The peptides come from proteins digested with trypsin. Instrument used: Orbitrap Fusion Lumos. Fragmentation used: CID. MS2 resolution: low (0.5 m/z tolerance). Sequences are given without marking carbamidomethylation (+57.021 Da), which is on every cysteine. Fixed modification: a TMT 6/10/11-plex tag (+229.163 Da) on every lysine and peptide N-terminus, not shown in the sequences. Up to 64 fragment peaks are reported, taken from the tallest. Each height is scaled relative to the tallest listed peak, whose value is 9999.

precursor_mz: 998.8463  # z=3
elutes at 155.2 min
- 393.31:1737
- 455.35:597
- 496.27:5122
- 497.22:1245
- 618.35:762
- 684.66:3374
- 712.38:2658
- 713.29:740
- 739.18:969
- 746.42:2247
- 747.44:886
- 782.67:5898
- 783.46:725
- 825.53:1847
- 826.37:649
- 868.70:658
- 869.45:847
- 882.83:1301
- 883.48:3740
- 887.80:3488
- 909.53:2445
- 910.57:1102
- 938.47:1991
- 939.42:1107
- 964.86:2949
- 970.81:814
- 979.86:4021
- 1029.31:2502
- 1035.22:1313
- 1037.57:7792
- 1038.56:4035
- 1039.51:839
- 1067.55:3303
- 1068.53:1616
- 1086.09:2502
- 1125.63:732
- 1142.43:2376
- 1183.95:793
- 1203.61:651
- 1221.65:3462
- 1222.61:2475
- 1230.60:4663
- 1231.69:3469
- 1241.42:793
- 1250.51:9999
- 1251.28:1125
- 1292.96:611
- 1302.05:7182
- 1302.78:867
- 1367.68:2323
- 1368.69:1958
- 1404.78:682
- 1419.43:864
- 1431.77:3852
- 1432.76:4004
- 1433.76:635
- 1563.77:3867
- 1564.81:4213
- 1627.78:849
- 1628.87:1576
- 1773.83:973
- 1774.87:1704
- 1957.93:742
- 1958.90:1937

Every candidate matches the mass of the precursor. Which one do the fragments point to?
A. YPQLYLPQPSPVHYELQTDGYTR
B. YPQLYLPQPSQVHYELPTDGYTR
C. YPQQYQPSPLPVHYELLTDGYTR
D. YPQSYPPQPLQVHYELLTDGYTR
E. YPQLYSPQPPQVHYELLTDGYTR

C, sequence YPQQYQPSPLPVHYELLTDGYTR. The b and y ions that match come to 7 for A, 7 for B, 28 for C, 18 for D and 17 for E.

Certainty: very high
Fragment matches:
- 393.31: b1
- 455.35: b5(2+)
- 496.27: y4
- 497.22: y4+i
- 618.35: b3
- 684.66: y11(2+)
- 712.38: y6
- 713.29: y6+i
- 746.42: b4
- 747.44: b4+i
- 782.67: y13(2+)
- 825.53: y7
- 826.37: y7+i
- 882.83: b13(2+)
- 887.80: y15(2+)
- 909.53: b5
- 910.57: b5+i
- 938.47: y8
- 939.42: y8+i
- 964.86: b14(2+)
- 979.86: y17(2+)
- 1029.31: b15(2+)
- 1037.57: b6
- 1038.56: b6+i
- 1067.55: y9
- 1068.53: y9+i
- 1142.43: b17(2+)
- 1203.61: b8-H2O
- 1221.65: b8
- 1222.61: b8+i
- 1230.60: y10
- 1231.69: y10+i
- 1241.42: b19-H2O(2+)
- 1250.51: b19(2+)
- 1302.05: y22(2+)
- 1367.68: y11
- 1368.69: y11+i
- 1431.77: b10
- 1432.76: b10+i
- 1563.77: y13
- 1564.81: y13+i
- 1627.78: b12
- 1773.83: y15
- 1957.93: y17